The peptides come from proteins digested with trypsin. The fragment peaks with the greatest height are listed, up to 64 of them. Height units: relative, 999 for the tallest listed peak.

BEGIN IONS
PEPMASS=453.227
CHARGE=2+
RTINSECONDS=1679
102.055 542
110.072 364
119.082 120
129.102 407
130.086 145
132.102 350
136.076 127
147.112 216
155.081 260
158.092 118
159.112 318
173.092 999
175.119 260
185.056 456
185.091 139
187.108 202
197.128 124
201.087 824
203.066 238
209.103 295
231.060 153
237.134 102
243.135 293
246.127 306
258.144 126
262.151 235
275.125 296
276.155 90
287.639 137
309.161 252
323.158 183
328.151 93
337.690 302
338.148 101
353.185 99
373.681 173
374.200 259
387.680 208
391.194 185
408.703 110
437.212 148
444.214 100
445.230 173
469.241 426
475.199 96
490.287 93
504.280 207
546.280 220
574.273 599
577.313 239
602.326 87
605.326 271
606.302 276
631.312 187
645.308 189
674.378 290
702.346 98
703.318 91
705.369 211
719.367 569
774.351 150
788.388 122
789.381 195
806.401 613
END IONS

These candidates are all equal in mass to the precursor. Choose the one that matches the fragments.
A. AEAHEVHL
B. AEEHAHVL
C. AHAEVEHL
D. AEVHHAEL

D: AEVHHAEL.

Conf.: 99%
Peak annotations:
E immonium: 102.055
H immonium: 110.072
y1: 132.102
a2: 173.092
b2: 201.087
y2-H2O: 243.135
b5 2+: 287.639
b6 2+: 323.158
int. HAE: 338.148
y6 2+: 353.185
b7 2+: 387.680
y7-H2O 2+: 408.703
b4: 437.212
p-H2O 2+: 444.214
int. VHHA: 445.230
y4: 469.241
a5: 546.280
b5: 574.273
y5: 606.302
b6: 645.308
y6: 705.369
b7: 774.351
Looks chimeric with: VSNTLESR (2+), giving y1 175.119, b2 187.108, y2 262.151, y3 391.194, y4 504.280, y5 605.326, y6 719.367, y7 806.401